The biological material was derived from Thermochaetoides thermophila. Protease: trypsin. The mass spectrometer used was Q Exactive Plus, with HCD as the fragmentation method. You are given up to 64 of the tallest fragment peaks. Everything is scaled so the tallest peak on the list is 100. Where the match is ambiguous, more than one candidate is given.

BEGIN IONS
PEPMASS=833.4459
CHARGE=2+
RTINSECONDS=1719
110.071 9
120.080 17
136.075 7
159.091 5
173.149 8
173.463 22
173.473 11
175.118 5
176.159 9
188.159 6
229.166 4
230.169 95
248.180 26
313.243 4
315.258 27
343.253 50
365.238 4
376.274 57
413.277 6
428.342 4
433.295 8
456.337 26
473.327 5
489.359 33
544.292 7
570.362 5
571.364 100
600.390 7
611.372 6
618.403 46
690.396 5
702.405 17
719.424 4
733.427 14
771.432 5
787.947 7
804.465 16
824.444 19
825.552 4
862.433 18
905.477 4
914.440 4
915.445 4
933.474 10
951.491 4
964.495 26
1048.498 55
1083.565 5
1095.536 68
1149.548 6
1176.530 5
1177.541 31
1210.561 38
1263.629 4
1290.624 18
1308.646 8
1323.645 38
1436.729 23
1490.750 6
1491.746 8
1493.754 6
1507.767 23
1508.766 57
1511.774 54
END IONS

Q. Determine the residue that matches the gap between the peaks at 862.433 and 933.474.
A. The two peaks differ by 71.041; this matches alanine (A), residue mass 71.037.

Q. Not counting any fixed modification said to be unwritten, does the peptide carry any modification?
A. Yes - a TMT 6/10/11-plex tag on the N-terminus, carbamidomethylation on C5 and a TMT 6/10/11-plex tag on K10.

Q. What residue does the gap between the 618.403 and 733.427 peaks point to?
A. Observed 115.024, residue mass 115.027, matched to aspartate (D).

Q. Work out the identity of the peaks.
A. 571.364 -> b3, 230.169 -> intact tag, 1095.536 -> y7, 376.274 -> y1, 1048.498 -> b7, 343.253 -> b1, 618.403 -> y3, 1210.561 -> y8, 1323.645 -> y9, 489.359 -> y2, 1177.541 -> b8, 315.258 -> a1, 964.495 -> y6, 456.337 -> b2, 824.444 -> parent-H2O++, 862.433 -> b5, 1290.624 -> b9, 702.405 -> b4, 804.465 -> y5, 733.427 -> y4, 933.474 -> b6, 600.390 -> y3-H2O, 1149.548 -> a8, 428.342 -> a2, 905.477 -> a6

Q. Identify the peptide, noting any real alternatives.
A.
1) [TMT6plex]-LLDMC[Carbamidomethyl]ADELK[TMT6plex] (very strong)